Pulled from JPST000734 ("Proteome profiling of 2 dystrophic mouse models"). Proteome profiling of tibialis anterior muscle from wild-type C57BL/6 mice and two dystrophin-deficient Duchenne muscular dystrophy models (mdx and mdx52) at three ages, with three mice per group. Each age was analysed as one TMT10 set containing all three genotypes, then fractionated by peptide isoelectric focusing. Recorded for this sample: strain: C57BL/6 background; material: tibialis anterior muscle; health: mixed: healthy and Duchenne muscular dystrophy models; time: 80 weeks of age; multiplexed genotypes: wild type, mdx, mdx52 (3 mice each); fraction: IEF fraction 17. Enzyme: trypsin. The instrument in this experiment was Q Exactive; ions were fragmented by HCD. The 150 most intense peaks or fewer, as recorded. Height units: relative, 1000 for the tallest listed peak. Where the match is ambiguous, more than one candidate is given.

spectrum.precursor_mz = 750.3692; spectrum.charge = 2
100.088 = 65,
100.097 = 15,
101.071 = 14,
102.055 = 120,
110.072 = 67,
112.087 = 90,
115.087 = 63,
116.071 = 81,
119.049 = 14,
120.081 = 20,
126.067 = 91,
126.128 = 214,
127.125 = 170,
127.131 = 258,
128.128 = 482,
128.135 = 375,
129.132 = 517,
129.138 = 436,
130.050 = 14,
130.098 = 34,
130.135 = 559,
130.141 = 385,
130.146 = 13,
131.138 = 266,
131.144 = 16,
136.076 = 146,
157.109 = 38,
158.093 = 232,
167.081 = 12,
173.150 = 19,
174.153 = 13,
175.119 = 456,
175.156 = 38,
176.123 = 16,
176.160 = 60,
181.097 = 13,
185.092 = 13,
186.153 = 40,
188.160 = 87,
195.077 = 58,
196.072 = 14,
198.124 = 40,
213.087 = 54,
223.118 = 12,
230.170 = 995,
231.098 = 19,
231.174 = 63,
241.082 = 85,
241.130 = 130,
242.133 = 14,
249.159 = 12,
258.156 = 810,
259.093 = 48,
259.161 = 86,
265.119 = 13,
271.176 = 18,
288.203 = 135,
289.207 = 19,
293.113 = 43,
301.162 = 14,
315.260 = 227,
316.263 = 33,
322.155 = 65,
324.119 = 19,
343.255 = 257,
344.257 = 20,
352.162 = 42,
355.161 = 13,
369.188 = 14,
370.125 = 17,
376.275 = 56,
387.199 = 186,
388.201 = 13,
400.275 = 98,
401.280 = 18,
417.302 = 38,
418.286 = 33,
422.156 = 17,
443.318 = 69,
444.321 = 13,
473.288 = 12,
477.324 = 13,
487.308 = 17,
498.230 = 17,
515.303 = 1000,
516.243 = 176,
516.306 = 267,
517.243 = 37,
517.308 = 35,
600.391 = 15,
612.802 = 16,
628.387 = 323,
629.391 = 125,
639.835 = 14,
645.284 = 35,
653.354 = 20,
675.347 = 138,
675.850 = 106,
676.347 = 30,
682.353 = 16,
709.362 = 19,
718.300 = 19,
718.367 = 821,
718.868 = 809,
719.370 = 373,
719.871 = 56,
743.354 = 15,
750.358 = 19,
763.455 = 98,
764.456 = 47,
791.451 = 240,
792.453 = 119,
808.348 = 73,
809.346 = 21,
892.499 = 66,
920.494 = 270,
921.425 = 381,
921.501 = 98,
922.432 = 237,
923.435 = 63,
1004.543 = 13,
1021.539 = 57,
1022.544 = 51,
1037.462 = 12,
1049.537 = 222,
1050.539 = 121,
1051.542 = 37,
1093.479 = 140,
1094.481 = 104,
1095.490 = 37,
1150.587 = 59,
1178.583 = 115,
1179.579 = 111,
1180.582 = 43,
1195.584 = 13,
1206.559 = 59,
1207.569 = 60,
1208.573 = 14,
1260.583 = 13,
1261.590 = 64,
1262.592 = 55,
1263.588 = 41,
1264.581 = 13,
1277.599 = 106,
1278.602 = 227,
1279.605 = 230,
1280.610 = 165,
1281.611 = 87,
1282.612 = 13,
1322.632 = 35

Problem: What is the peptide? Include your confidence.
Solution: (+229.16)-LGDLYEEEM(+15.99)R
Chance of being right: 99%

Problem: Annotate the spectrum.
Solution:
| m/z | ion |
|---|---|
| 515.303 | b3 |
| 230.170 | tag ion |
| 718.367 | parent-64^2+ |
| 258.156 | y2-64 |
| 718.868 | parent-64^2+ isotope |
| 130.135 | reporter |
| 129.132 | reporter |
| 128.128 | reporter |
| 175.119 | y1 |
| 129.138 | reporter |
| 130.141 | reporter |
| 128.135 | reporter |
| 719.370 | parent-64^2+ 2nd isotope |
| 628.387 | b4 |
| 920.494 | b6 |
| 516.306 | b3 isotope |
| 131.138 | reporter |
| 127.131 | reporter |
| 343.255 | b1 |
| 791.451 | b5 |
| 158.093 | y1-17 |
| 315.260 | a1 |
| 1049.537 | b7 |
| 126.128 | reporter |
| 387.199 | y3-64 |
| 516.243 | y4-64 |
| 127.125 | reporter |
| 136.076 | immonium Y |
| 1093.479 | y9-64 |
| 629.391 | b4 isotope |
| 1050.539 | b7 isotope |
| 102.055 | immonium E |
| 792.453 | b5 isotope |
| 1178.583 | b8 |
| 1179.579 | b8 isotope |
| 1094.481 | y9-64 isotope |
| 763.455 | a5 |
| 921.501 | b6 isotope |
| 400.275 | b2 |
| 112.087 | immonium R-17 |
| 259.161 | y2-64 isotope |
| 808.348 | y6-64 |
| 892.499 | a6 |
| 322.155 | y2 |
| 231.174 | tag ion isotope |
| 1150.587 | a8 |
| 1021.539 | a7 |
| 719.871 | parent-64^2+ 3rd isotope |
| 1022.544 | a7 isotope |
| 764.456 | a5 isotope |
| 1180.582 | b8 2nd isotope |
| 157.109 | y1-18 |
| 1051.542 | b7 2nd isotope |
| 1095.490 | y9-64 2nd isotope |
| 517.243 | y4-64 isotope |
| 645.284 | y5-64 |
| 517.308 | b3 2nd isotope |
| 316.263 | a1 isotope |
| 809.346 | y6-64 isotope |
| 344.257 | b1 isotope |
| 401.280 | b2 isotope |
| 422.156 | YEE internal |
| 487.308 | a3 |
| 131.144 | reporter |
| 176.123 | y1 isotope |
| 600.391 | a4 |
| 388.201 | y3-64 isotope |
| 130.146 | reporter |

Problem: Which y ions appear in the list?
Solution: y1 and y2.